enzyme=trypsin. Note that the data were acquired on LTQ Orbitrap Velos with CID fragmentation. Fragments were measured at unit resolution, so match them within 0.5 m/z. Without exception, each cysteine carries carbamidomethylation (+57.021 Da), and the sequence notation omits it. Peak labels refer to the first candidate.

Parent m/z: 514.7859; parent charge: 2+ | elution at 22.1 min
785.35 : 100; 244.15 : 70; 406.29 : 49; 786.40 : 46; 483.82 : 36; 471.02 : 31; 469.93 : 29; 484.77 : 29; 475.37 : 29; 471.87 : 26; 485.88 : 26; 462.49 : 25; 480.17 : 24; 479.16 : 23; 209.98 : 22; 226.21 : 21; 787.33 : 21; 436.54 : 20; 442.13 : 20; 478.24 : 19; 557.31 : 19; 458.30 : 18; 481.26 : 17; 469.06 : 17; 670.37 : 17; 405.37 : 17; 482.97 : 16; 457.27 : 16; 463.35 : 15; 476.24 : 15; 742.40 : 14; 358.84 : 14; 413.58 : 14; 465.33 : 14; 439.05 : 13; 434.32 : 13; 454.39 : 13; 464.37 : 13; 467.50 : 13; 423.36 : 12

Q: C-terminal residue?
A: Lysine, K.

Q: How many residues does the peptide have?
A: Residues: 9.

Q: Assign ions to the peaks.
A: 458.30 is y4; 557.31 is y5 +V; 457.27 is y8^2 +KDI; 226.21 is y2-H2O or b2-H2O; 244.15 is y2 or b2; 670.37 is y6 or b6; 785.35 is y7 or b7

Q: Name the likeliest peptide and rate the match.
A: DKDIVVDPK, 99%

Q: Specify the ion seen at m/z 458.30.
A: That's y4 at m/z 458.30, in other words the last 4 residues (VDPK), charge 1+.

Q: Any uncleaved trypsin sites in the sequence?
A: 1 found, after K2.

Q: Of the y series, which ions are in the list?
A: y4, y5 and y8.